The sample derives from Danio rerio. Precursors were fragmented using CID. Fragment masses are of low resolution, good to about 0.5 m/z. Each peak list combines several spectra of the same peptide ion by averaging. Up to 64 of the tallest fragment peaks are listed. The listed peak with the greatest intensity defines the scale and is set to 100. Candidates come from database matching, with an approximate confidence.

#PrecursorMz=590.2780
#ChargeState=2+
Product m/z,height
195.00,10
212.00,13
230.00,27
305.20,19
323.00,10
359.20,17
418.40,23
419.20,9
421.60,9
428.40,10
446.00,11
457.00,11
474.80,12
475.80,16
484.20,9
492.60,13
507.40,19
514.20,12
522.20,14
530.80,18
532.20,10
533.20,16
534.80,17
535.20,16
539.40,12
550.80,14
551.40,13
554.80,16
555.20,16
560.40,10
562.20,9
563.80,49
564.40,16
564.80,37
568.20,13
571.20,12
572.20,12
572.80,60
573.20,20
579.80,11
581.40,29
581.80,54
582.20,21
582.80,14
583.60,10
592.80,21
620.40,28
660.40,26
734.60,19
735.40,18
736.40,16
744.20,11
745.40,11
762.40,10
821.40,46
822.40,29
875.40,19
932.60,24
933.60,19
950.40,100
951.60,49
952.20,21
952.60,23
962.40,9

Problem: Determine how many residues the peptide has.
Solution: 11 residues.

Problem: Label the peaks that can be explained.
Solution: 212.00 b2-H2O+, 230.00 b2+, 305.20 y3+, 359.20 b3+, 418.40 y4+, 475.80 y9++, 533.20 y5+, 560.40 b5+, 581.40 parent-H2O++, 620.40 y6+, 744.20 b7-H2O+, 762.40 b7+, 821.40 y8+, 822.40 y8+ isotope, 875.40 b8+, 950.40 y9+, 951.60 y9+ isotope, 962.40 b9+

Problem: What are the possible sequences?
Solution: TQESNSDLSAK [confident]